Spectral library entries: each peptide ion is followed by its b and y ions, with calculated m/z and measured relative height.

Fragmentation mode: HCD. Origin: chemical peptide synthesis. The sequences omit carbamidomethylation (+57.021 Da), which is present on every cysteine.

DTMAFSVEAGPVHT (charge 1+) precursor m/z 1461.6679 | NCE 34
217.082, 0.03 b2
257.124, 1.00 y2
348.122, 0.17 b3
356.193, 0.04 y3
419.159, 0.36 b4
453.246, 0.36 y4
510.267, 0.59 y5
566.228, 0.11 b5
581.304, 0.38 y6
653.260, 0.09 b6
710.347, 0.19 y7
752.328, 0.02 b7
809.415, 0.06 y8
881.371, 0.03 b8
896.447, 0.09 y9
952.408, 0.02 b9
1009.430, 0.02 b10
1043.516, 0.02 y10

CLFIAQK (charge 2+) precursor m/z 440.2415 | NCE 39
147.113, 0.60 y1
274.122, 0.60 b2
275.171, 0.36 y2
346.208, 1.00 y3
421.190, 0.44 b3
459.293, 0.30 y4
606.361, 0.38 y5
719.445, 0.06 y6

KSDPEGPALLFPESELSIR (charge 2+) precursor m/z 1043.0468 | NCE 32
175.119, 0.15 y1
216.134, 0.03 b2
288.203, 0.03 y2
331.161, 0.53 b3
375.235, 0.07 y3
488.319, 0.13 y4
557.257, 0.22 b5
614.278, 0.15 b6
617.362, 0.02 y5
704.394, 0.18 y6
736.411, 0.02 y13++
764.922, 0.03 y14++
782.368, 0.09 b8
833.436, 0.04 y7
877.970, 0.34 y16++
895.452, 0.16 b9
930.489, 1.00 y8
935.483, 0.01 y17++
978.999, 0.01 y18++
1008.536, 0.17 b10
1077.557, 0.75 y9
1155.604, 0.16 b11
1190.642, 0.51 y10
1303.726, 0.22 y11
1374.763, 0.06 y12
1381.700, 0.02 b13
1471.816, 0.31 y13
1528.837, 0.32 y14
1597.774, 0.01 b15
1657.880, 0.05 y15
1754.932, 0.25 y16
1956.991, 0.02 y18

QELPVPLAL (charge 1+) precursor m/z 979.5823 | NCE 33
132.102, 0.01 y1
203.139, 0.06 y2
258.108, 0.41 b2
316.223, 0.05 y3
371.193, 0.51 b3
413.276, 1.00 y4
468.245, 0.19 b4
512.344, 0.02 y5
567.314, 0.09 b5
609.397, 0.11 y6
664.366, 0.02 b6
722.481, 0.03 y7
777.451, 0.01 b7
848.488, 0.02 b8

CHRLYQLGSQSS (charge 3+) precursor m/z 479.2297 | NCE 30
106.050, 0.11 y1
193.082, 0.41 y2
284.145, 0.06 b4++
298.097, 0.11 b2
365.676, 0.09 b5++
429.706, 1.00 b6++
454.198, 0.10 b3
486.248, 0.38 b7++
514.758, 0.69 b8++
558.274, 0.37 b9++
567.282, 0.25 b4
622.304, 0.11 b10++
730.345, 0.22 b5
858.404, 0.34 b6
971.488, 0.13 b7
1028.509, 0.12 b8
1115.542, 0.08 b9

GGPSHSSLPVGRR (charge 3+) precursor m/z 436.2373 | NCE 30
115.050, 0.06 b2
175.119, 0.18 y1
212.103, 0.06 b3
292.685, 0.27 y5++
299.135, 0.06 b4
388.242, 0.10 y3
392.743, 0.15 y7++
504.789, 1.00 y9++
548.305, 0.79 y10++
584.363, 0.09 y5
596.831, 0.25 y11++
723.342, 0.17 b8